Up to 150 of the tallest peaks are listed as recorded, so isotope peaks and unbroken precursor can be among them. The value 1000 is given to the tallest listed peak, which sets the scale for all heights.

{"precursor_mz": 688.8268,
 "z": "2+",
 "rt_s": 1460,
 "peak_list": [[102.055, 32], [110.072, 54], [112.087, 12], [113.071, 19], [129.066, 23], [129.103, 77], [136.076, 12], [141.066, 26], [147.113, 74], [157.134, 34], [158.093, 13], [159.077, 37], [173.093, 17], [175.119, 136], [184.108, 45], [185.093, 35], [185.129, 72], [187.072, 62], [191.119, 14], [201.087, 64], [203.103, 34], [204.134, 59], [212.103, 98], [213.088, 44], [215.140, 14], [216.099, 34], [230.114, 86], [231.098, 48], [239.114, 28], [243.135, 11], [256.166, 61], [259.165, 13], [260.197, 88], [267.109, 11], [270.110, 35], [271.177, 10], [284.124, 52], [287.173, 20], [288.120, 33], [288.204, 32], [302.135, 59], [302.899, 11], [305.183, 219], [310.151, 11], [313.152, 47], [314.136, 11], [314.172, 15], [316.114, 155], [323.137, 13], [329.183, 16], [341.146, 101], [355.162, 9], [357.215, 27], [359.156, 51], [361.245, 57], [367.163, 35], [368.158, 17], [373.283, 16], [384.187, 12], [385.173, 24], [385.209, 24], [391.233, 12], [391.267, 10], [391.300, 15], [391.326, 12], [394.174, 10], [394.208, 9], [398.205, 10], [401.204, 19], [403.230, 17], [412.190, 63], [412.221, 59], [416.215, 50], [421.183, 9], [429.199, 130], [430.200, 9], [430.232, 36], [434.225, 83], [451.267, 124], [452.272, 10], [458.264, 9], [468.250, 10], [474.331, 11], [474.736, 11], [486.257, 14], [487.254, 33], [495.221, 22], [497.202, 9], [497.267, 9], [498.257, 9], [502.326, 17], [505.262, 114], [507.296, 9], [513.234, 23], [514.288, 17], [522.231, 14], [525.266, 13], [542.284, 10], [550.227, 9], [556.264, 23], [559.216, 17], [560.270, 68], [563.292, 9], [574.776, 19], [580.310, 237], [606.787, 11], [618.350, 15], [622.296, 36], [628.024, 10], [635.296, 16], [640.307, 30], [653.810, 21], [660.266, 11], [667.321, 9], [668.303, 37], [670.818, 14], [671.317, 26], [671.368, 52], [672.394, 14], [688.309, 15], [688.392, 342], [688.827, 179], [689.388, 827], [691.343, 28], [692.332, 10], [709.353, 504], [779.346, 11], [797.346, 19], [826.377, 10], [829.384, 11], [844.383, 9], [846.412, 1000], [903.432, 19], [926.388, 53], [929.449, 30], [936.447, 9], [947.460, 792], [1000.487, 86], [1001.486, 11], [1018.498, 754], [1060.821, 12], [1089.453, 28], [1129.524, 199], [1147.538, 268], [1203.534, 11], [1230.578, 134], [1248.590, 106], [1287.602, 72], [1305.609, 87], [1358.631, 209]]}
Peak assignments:
Imm-E	102.055
Imm-H	110.072
Imm-R-NH3	112.087
b2	129.066
Imm-Y	136.076
int(GT-H2O)	141.066
y1-NH3	158.093
int(GT)	159.077
int(AT)	173.093
y1	175.119
int(EA)	201.087
int(TE-CO)	203.103
b3-H2O	212.103
int(TE-H2O)	213.088
b3	230.114
int(TE)	231.098
int(TH)	239.114
int(HE)	267.109
int(GTE-H2O)	270.110
y2-NH3	271.177
int(TEA-H2O)	284.124
int(GTE)	288.120
y2	288.204
int(TEA)	302.135
int(ATH)	310.151
b4-H2O	341.146
b4	359.156
int(THE)	368.158
y3	451.267
y3 isotope	452.272
int(THEE)	497.202
b6-H2O	513.234
int(HEEY)	559.216
y4	580.310
a7	640.307
b7	668.303
precursor(2+)	688.827
y5-H2O	691.343
y5-NH3	692.332
y5	709.353
b8	797.346
y6-NH3	829.384
y6	846.412
b9	926.388
y7-H2O	929.449
y7	947.460
y8-H2O	1000.487
y8-H2O isotope	1001.486
y8	1018.498
b10	1089.453
y9-H2O	1129.524
y9	1147.538
y10-H2O	1230.578
y10	1248.590
y11-H2O	1287.602
y11	1305.609
Match: AGTEATHEEYLR (99%)
Chemical formula: C58H89N17O22
Calculated mass: 1375.6368 Da
Error: +1.6 ppm
Bonds covered: 11 of 11
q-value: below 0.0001
Precursor neutral mass: 1375.639 Da

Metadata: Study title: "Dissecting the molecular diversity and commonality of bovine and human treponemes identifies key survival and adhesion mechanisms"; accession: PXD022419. Sample conditions: organism: Treponema phagedenis; material: cell pellet. Digestion: trypsin. Instrument used: Q Exactive.